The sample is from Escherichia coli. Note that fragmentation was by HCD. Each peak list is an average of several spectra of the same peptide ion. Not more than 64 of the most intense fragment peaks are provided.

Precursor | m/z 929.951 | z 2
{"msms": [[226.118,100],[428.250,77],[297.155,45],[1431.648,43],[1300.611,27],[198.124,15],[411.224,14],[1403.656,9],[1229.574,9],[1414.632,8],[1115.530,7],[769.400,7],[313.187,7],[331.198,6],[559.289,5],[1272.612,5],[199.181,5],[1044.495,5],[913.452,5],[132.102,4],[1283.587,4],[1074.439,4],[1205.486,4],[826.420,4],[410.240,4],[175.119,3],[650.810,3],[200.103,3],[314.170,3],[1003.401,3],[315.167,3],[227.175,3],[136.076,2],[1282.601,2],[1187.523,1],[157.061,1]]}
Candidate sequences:
1. LLGSFNHGSMANAMPQAL (confident, 99%)
Mods: none
Residues whose order the peaks leave open: G3-H7, Q16-A17
Peak identities:
- y1, 132.102
- internal-PQ-CO, 198.124
- a2, 199.181
- internal-QA, 200.103
- internal-PQ, 226.118
- b2, 227.175
- internal-PQA, 297.155
- y3-H2O, 313.187
- y3-NH3, 314.170
- y3, 331.198
- y4-H2O, 410.240
- y4-NH3, 411.224
- y4, 428.250
- y5, 559.289
- b13^2, 650.810
- b7, 769.400
- b8, 826.420
- b9, 913.452
- b10, 1044.495
- b11, 1115.530
- b12, 1229.574
- a13, 1272.612
- b13-H2O, 1282.601
- b13-NH3, 1283.587
- b13, 1300.611
- a14, 1403.656
- b14-NH3, 1414.632
- b14, 1431.648